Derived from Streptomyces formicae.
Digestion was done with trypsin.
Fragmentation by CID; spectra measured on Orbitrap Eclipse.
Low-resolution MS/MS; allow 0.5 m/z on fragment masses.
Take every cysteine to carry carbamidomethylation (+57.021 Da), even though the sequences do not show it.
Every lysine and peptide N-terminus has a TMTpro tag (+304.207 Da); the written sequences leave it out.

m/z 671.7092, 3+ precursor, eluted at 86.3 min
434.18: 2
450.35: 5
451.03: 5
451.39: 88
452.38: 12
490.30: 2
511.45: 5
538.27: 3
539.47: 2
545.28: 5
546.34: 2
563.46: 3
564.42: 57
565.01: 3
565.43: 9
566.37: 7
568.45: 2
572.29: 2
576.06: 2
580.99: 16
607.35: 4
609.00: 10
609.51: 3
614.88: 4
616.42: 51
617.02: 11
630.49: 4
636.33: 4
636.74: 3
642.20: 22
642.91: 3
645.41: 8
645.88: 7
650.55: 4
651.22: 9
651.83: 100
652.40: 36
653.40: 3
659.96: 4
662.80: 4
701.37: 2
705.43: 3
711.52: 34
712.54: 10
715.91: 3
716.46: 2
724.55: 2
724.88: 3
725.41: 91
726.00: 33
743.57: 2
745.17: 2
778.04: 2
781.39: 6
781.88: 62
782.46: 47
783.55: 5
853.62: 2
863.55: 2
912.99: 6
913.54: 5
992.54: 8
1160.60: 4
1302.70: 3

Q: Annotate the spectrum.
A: 451.39 (y(1)), 452.38 (y(1)+i), 511.45 (y(7)²⁺), 545.28 (b(8)²⁺), 564.42 (y(2)), 580.99 (b(9)²⁺), 607.35 (b(10)-H2O²⁺), 616.42 (b(10)²⁺), 651.83 (b(11)²⁺), 705.43 (b(4)), 711.52 (y(3)), 712.54 (y(3)+i), 725.41 (b(12)²⁺), 781.88 (b(13)²⁺), 782.46 (y(4)), 783.55 (y(4)+i), 853.62 (y(5)), 992.54 (b(7)), 1160.60 (b(9)), 1302.70 (b(11))

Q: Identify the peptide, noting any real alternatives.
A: ETGLGDDPAAAFLK
Chance of being right: 0.99

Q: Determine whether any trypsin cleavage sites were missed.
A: It has none.

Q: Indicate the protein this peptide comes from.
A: cysteine-S-conjugate beta-lyase (KY5_7927c, A0A291QNB3), residues 338 to 351.

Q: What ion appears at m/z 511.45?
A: The ion at m/z 511.45 is y(7)²⁺, corresponding to the last 7 residues (PAAAFLK), charge 2+.

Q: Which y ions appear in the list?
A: y1, y2, y3, y4, y5 and y7.